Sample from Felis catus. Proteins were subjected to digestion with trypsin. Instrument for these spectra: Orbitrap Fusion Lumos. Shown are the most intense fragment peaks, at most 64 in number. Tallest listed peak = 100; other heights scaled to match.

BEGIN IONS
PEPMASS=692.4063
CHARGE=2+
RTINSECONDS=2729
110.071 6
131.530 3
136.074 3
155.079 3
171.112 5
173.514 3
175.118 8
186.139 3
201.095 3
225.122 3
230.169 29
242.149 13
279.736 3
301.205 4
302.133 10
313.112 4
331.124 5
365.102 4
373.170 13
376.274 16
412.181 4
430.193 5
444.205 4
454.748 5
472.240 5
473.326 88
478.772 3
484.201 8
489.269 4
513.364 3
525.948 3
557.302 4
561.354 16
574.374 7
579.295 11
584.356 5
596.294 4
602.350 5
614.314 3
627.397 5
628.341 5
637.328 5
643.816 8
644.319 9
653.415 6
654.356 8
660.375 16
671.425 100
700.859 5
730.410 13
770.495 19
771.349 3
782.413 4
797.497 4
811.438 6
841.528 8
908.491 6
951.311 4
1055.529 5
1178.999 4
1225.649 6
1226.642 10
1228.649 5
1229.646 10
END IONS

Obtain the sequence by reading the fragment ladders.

The neutral mass of the precursor (m/z 692.4063, 2+) is 1382.798 Da.

From a start of water plus a proton (19.018), the y ions read from the C-terminal end:
y1 376.274: +357.256 = K(+229.16)
y2 473.326: +97.052 = P
y3 574.374: +101.048 = T
y4 671.425: +97.051 = P
y5 770.495: +99.070 = V
y6 841.528: +71.033 = A
Beyond the last y ion, up to the whole peptide (MH+): 542.28 = a gap, not read here

b ladder as read from the N-terminus, with a proton (1.007) as the base:
b2 242.149: +241.142 = maybe L/I + Q; order not shown
b4 444.205: +202.056 = maybe D + S; order not shown
b6 614.314: +170.109 = maybe A + V, or G + L/I; order not shown

Between the cleavages of b 444.205 and y 841.528, by the precursor mass: 99.08 = V

These singly charged ions give only part of the sequence: [241.142 Da][202.056 Da]VAVPTPK(+229.16).

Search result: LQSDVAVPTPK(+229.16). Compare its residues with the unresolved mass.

Gap 241.142 -> LQ (241.143)
Gap 202.056 -> SD (202.059)
Calculated mass 1382.797 Da; observed 1382.798 Da.

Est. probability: 0.99
Labelled peaks: 171.112 int(VA), 225.122 b2-NH3, 230.169 tag ion, 242.149 b2, 302.133 int(SDV), 313.112 int(QSD-H2O), 331.124 int(QSD), 373.170 int(SDVA), 376.274 y1, 430.193 int(QSDV), 444.205 b4, 473.326 y2, 574.374 y3, 614.314 b6, 653.415 y4-H2O, 671.425 y4, 770.495 y5, 841.528 y6